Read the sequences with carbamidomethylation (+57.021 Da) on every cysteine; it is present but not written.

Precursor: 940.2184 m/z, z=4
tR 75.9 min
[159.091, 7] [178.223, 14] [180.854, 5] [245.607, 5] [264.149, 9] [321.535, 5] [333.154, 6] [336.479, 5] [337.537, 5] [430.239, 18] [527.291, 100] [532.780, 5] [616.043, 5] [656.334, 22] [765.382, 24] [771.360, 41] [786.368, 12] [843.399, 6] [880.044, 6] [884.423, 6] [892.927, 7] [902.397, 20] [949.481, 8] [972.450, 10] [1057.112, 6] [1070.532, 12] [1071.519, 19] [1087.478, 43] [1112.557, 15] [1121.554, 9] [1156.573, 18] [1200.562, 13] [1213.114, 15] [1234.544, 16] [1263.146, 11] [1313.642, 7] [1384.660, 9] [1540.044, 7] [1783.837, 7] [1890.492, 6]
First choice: TREGNDLWVELADANVLKDTALVFGQMDEPPGTR, probability 99%
PTMs: none | Molecular formula: C163H257N45O55S | Monoisotopic mass: 3756.8417 Da | Bond coverage: 16 of 33 | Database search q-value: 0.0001 | Source protein: ATP synthase subunit beta (atpD, A0R200) | Location: 194-227 | Organism: Mycolicibacterium smegmatis | Measured neutral mass: 3756.844 Da
Peaks accounted for: {"527.291": "y5", "1087.478": "y10", "771.360": "y7", "656.334": "y6", "902.397": "y8", "1071.519": "b9", "1156.573": "b21++", "430.239": "y4", "1234.544": "y11", "1213.114": "b22++", "1200.562": "b10", "1070.532": "b19++", "786.368": "b7", "972.450": "b8", "1121.554": "y21-NH3++", "264.149": "y5++", "1783.837": "b16", "1313.642": "b11", "159.091": "W immonium", "333.154": "int(FGQ)"}

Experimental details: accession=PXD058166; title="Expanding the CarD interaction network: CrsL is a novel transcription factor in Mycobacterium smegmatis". Source species: Mycolicibacterium smegmatis. Sample details: material: cells; genotype: ApeB-FLAG; treatment: anhydrotetracycline induction; dose: 10 ng/mL anhydrotetracycline; time: stationary phase (24 h); medium: Middlebrook 7H9 with 0.2% glycerol and 0.05% Tween 80; extract: anti-FLAG immunoprecipitation eluate. For digestion, trypsin was used. Setup: Orbitrap Fusion Lumos, HCD.